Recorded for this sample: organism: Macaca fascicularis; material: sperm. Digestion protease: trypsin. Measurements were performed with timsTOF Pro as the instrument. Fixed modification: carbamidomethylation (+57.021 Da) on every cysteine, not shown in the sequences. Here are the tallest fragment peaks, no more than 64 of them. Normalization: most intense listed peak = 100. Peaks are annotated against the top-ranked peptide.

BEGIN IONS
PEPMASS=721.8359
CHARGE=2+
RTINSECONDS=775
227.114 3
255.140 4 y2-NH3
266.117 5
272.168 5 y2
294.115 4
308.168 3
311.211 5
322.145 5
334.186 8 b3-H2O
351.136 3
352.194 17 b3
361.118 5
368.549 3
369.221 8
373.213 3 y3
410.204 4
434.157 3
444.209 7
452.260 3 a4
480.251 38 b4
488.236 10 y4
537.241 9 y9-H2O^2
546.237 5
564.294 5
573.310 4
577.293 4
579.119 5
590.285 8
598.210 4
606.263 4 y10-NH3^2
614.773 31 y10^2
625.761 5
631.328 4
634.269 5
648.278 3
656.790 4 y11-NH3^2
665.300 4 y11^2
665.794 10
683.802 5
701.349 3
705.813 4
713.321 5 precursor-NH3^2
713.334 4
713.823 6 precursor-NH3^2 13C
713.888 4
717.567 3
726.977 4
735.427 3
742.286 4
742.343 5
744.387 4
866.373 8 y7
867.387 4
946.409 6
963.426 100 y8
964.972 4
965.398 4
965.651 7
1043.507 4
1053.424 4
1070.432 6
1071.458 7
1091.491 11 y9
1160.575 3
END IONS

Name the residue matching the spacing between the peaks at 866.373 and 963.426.
It works out to 97.053, which fits proline (P) (residue mass 97.053).

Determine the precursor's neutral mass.
Computed: 1441.657 Da. Method: (m/z − 1.00728) × 2.

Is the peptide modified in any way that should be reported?
No, none.

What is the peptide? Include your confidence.
LTHQPACFDTPR, 99%

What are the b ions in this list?
b3 and b4.

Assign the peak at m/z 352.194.
Peak at m/z 352.194, assigned b3: the first 3 residues (LTH), charge 1+.

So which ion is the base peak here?
The signal at m/z 963.426 corresponds to y8, namely the last 8 residues (PACFDTPR), charge 1+.